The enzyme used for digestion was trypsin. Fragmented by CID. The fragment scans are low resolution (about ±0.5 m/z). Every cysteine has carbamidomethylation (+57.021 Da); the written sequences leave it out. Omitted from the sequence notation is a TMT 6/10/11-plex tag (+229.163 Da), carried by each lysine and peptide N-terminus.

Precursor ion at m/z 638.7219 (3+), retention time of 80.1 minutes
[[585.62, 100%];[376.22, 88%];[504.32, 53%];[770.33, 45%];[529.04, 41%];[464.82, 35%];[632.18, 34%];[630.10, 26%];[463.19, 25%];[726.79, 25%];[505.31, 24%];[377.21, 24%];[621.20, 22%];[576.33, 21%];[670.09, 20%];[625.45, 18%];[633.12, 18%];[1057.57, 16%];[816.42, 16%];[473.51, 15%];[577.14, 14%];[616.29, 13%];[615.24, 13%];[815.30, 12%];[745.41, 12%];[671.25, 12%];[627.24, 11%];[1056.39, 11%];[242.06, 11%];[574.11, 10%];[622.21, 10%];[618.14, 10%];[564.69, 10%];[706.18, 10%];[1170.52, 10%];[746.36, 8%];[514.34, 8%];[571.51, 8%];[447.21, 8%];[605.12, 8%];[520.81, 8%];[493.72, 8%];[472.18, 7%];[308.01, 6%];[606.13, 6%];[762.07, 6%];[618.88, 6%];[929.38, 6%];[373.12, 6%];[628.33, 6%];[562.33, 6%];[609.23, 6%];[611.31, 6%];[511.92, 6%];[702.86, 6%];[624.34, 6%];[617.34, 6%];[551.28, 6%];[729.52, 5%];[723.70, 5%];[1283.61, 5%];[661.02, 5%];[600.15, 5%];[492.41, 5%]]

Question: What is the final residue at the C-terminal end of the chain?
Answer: Lysine, symbol K.

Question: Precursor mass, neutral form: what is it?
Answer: Neutral mass = 3 × (m/z − 1.00728) = 1913.144 Da.

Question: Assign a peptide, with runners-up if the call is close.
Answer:
  VM(+15.99)EPILQILQQK: 99%

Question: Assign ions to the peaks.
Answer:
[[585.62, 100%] b8++;[376.22, 88%] y1+;[504.32, 53%] y2+;[770.33, 45%] b11++;[529.04, 41%] b7++;[464.82, 35%] b6++;[632.18, 34%] y3+;[630.10, 26%] unknown;[463.19, 25%] unknown;[726.79, 25%] unknown;[505.31, 24%] y2+ 13C;[377.21, 24%] y1+ 13C;[621.20, 22%] unknown;[576.33, 21%] b8-H2O++;[670.09, 20%] unknown;[625.45, 18%] unknown;[633.12, 18%] y3+ 13C;[1057.57, 16%] unknown;[816.42, 16%] unknown;[473.51, 15%] unknown;[577.14, 14%] unknown;[616.29, 13%] unknown;[615.24, 13%] y3-NH3+;[815.30, 12%] b5+;[745.41, 12%] y4+;[671.25, 12%] unknown;[627.24, 11%] unknown;[1056.39, 11%] unknown;[242.06, 11%] unknown;[574.11, 10%] unknown;[622.21, 10%] unknown;[618.14, 10%] unknown;[564.69, 10%] unknown;[706.18, 10%] b10++;[1170.52, 10%] unknown;[746.36, 8%] unknown;[514.34, 8%] unknown;[571.51, 8%] unknown;[447.21, 8%] unknown;[605.12, 8%] b3+;[520.81, 8%] unknown;[493.72, 8%] y6++;[472.18, 7%] unknown;[308.01, 6%] unknown;[606.13, 6%] unknown;[762.07, 6%] unknown;[618.88, 6%] unknown;[929.38, 6%] unknown;[373.12, 6%] y4++;[628.33, 6%] unknown;[562.33, 6%] unknown;[609.23, 6%] unknown;[611.31, 6%] unknown;[511.92, 6%] unknown;[702.86, 6%] unknown;[624.34, 6%] unknown;[617.34, 6%] unknown;[551.28, 6%] unknown;[729.52, 5%] unknown;[723.70, 5%] unknown;[1283.61, 5%] unknown;[661.02, 5%] unknown;[600.15, 5%] unknown;[492.41, 5%] unknown]

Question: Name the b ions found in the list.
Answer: b3, b5, b6, b7, b8, b10 and b11.